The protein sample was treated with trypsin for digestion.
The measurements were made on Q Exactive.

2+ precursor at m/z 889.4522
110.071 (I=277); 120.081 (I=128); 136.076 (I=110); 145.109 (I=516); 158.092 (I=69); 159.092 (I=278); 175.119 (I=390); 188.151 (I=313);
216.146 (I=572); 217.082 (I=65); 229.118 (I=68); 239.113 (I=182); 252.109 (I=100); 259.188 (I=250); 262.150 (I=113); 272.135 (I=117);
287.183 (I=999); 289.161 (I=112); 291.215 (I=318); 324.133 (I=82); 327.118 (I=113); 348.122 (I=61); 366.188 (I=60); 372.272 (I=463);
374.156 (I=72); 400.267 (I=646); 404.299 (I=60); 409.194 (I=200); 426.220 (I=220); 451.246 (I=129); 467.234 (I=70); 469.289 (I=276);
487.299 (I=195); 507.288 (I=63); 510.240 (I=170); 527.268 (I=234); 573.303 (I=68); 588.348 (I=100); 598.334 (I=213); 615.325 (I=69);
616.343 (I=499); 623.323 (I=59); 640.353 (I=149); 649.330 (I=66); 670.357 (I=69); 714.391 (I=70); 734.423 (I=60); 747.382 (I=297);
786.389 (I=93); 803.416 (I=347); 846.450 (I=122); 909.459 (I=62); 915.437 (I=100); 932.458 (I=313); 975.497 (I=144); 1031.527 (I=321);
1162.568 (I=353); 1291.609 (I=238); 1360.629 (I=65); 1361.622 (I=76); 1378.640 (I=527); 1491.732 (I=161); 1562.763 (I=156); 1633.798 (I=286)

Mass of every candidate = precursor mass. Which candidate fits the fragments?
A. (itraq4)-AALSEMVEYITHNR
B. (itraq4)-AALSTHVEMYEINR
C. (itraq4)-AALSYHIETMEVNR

Option A: (itraq4)-AALSEMVEYITHNR.

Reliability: very high
Annotation: 175.119 -> y1, 289.161 -> y2, 426.220 -> y3, 527.268 -> y4, 640.353 -> y5, 803.416 -> y6, 932.458 -> y7, 1031.527 -> y8, 1162.568 -> y9, 1291.609 -> y10, 1378.640 -> y11, 1491.732 -> y12, 1562.763 -> y13, 216.146 -> b1, 287.183 -> b2, 400.267 -> b3, 487.299 -> b4, 616.343 -> b5, 747.382 -> b6, 846.450 -> b7, 975.497 -> b8, 158.092 -> y1-NH3, 272.135 -> y2-NH3, 409.194 -> y3-NH3, 510.240 -> y4-NH3, 623.323 -> y5-NH3, 786.389 -> y6-NH3, 915.437 -> y7-NH3, 1360.629 -> y11-H2O, 1361.622 -> y11-NH3, 469.289 -> b4-H2O, 598.334 -> b5-H2O, 188.151 -> a1, 259.188 -> a2, 372.272 -> a3, 588.348 -> a5, 217.082 -> int. SE, 229.118 -> int. VE, 239.113 -> int. TH, 252.109 -> int. HN, 348.122 -> int. SEM, 110.071 -> immonium H, 136.076 -> immonium Y, 145.109 -> intact tag